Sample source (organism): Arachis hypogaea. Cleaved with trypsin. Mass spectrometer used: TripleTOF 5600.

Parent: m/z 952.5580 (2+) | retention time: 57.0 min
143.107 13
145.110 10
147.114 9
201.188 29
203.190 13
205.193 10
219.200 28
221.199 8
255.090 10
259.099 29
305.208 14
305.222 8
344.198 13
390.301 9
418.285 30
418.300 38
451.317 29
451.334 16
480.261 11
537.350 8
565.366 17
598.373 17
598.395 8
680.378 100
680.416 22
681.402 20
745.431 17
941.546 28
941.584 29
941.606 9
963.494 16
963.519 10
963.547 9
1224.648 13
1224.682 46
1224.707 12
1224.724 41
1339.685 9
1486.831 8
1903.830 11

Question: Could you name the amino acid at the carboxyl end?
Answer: Residue: lysine (K).

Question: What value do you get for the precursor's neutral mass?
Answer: 1903.101 Da, where the mass equals 2 times (m/z − 1.00728).

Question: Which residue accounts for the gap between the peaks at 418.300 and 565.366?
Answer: The residue mass of phenylalanine (F) is 147.068, which matches the gap of 147.066.

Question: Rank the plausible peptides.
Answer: [iTRAQ8plex]-LFDPWPVFFK[iTRAQ8plex]
Est. probability: 99%
Not ruled out: n/a

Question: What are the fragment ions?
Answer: 344.20 = int(PVF) | 390.30 = a(1) | 418.30 = b(1) | 451.32 = y(1) | 480.26 = int(PWPV) | 565.37 = b(2) | 598.40 = y(2) | 941.58 = y(5) | 963.52 = b(5) | 1224.71 = y(7) | 1486.83 = y(9)

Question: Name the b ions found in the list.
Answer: b1, b2 and b5.

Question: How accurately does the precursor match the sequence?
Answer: The theoretical value, m/z 952.5502, yields a relative error of +8.2 ppm.

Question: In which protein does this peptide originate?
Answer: Mitochondrial ATP synthase 6 kDa subunit (Ahy_B08g094167, A0A444Y810), residues 3 to 12.

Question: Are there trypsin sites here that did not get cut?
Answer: Missed sites: 0.